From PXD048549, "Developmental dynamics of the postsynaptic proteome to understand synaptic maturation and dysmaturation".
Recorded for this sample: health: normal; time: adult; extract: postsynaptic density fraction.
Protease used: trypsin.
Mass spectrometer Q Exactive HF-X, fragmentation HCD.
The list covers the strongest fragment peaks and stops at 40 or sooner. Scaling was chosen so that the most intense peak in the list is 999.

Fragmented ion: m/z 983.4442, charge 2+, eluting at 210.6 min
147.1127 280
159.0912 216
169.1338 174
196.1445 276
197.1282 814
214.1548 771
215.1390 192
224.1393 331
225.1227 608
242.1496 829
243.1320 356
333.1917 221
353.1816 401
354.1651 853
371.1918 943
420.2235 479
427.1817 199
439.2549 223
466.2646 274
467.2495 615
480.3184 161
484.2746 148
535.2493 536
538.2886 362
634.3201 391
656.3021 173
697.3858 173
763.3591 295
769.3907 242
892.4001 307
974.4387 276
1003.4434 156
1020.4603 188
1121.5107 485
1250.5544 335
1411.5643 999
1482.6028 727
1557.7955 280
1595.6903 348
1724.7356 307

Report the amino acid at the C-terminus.
K = lysine.

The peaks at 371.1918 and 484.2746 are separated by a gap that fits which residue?
Between the peaks lies a gap of 113.0828, matching leucine or isoleucine (L/I), for which the residue mass is 113.0841.

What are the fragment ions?
y1 +K = 147.1127, y2 +W = 333.1917, y3 +S = 420.2235, y4 +D = 535.2493, y5 +V = 634.3201, y6 +E = 763.3591, y7 +E = 892.4001, y8 +Q = 1020.4603, y9 +T = 1121.5107, y10 +E = 1250.5544, y11 +C[Carboxymethyl] = 1411.5643, y12 +A = 1482.6028, y13 +L = 1595.6903, y14 +E = 1724.7356, b2 +QL = 242.1496, b3 +E = 371.1918, b4 +L = 484.2746, y8-NH3 = 1003.4434, b2-H2O = 224.1393, b2-NH3 = 225.1227, b3-H2O = 353.1816, b3-NH3 = 354.1651, b4-H2O = 466.2646, b4-NH3 = 467.2495, b5-NH3 = 538.2886, a2 = 214.1548, p-H2O^2+ = 974.4387, internal LE-CO = 215.1390, internal LE = 243.1320, immonium W = 159.0912

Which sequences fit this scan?
* QLELAC[Carboxymethyl]ETQEEVDSWK	99%

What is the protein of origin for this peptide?
Dynamin-1 (Dnm1, P39053, Mus musculus), residues 602 to 617; it is shared, with other genes numbering 1.